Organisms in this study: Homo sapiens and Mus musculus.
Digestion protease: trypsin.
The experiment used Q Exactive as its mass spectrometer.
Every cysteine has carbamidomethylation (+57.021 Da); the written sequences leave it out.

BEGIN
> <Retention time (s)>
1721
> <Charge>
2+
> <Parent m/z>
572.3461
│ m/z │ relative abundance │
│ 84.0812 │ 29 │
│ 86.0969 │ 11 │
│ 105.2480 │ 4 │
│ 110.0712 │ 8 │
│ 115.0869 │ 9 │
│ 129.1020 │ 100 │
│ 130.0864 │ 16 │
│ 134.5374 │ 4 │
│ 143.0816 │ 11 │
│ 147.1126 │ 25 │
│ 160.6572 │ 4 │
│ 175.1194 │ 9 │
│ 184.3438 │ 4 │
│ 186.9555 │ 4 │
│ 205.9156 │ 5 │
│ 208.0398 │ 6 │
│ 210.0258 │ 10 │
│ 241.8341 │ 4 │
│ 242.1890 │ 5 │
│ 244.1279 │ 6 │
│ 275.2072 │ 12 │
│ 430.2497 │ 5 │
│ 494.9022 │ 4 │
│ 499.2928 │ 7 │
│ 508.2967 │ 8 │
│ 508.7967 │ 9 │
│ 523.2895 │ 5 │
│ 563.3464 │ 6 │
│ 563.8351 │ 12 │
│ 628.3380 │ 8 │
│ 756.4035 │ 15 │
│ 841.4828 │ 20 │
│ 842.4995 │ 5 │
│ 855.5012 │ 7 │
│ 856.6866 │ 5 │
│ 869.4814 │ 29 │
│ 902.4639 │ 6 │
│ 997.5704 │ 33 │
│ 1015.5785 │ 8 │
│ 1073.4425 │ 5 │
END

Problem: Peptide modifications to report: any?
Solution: No, nothing to report.

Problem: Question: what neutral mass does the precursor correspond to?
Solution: 1142.678 Da, found by subtracting 1.00728 from the m/z and multiplying the difference by 2.

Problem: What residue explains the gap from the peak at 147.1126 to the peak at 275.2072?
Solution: A gap of 128.0946 fits lysine (K), residue mass 128.0950.

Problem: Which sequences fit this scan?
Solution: AATVREQLKK
Certainty: 99%
Not ruled out: none in contention

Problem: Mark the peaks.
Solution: 84.0812 = imm. K-NH3, 86.0969 = imm. L/I, 115.0869 = a2, 129.1020 = y1-H2O, 130.0864 = y1-NH3, 143.0816 = b2, 147.1126 = y1, 244.1279 = b3, 275.2072 = y2, 499.2928 = b5, 563.3464 = precursor-H2O++, 563.8351 = precursor-NH3++, 628.3380 = b6, 756.4035 = b7, 841.4828 = a8, 869.4814 = b8, 997.5704 = b9

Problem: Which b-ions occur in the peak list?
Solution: b2, b3, b5, b6, b7, b8 and b9.

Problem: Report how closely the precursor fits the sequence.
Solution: The error is +0.4 ppm relative to the theoretical m/z of 572.3459.

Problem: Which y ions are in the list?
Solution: y1 and y2.

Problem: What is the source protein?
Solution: Probable ATP-dependent RNA helicase DHX35 (DHX35, Q9H5Z1, Homo sapiens), residues 578 to 587.